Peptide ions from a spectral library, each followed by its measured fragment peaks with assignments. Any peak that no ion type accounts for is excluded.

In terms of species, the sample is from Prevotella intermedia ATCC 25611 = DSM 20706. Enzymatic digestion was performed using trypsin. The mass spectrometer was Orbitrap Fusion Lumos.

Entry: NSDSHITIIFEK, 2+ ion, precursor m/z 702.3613
423.223: 100 y3, 750.440: 89 y6, 147.112: 80 y1, 981.500: 77 b9, 868.416: 76 b8, 863.523: 71 y7, 693.851: 64 precursor-NH3²⁺, 541.200: 62 b5
258.144: 62 y2-H2O, 654.284: 61 b6, 850.405: 58 b8-H2O, 276.155: 57 y2, 755.331: 56 b7, 129.102: 51 y1-H2O, 120.080: 48 Imm-F, 536.307: 43 y4
202.082: 35 b2, 544.311: 34 y9²⁺, 645.340: 33 y11²⁺, 130.086: 33 y1-NH3, 513.205: 30 a5, 1000.583: 30 y8, 737.321: 29 b7-H2O, 693.357: 27 precursor-H2O²⁺
500.795: 27 y8²⁺, 601.823: 27 y10²⁺, 1202.641: 23 y10, 626.289: 22 a6, 1128.565: 21 b10, 1087.613: 21 y9, 1257.611: 20 b11, 174.087: 19 a2
110.071: 19 Imm-H, 523.188: 18 b5-H2O, 964.480: 18 b9-NH3, 963.489: 17 b9-H2O, 649.393: 17 y5, 277.118: 16 internal FE, 225.098: 15 internal SH, 317.109: 13 b3
840.420: 12 a8, 637.257: 12 b6-NH3, 328.223: 12 internal ITI, 738.309: 9 b7-NH3, 524.176: 9 b5-NH3, 636.276: 9 b6-H2O, 1111.546: 9 b10-NH3, 404.140: 9 b4
102.054: 8 Imm-E, 249.123: 8 internal FE-CO, 1110.555: 7 b10-H2O, 338.182: 7 internal SHI, 340.125: 7 internal DSH, 207.087: 6 internal SH-H2O, 425.708: 6 b8-H2O²⁺, 300.083: 6 b3-NH3
636.838: 5 y11-H2O²⁺ iso1, 390.201: 5 internal IFE, 215.139: 5 internal IT, 299.098: 5 b3-H2O, 636.334: 5 y11-H2O²⁺, 251.150: 4 internal HI, 953.504: 4 a9, 453.210: 4 internal DSHI
261.158: 4 internal IF, 386.131: 4 b4-H2O, 290.098: 4 internal SDS, 1240.589: 4 b11-NH3
Estimated confidence: confident, 99%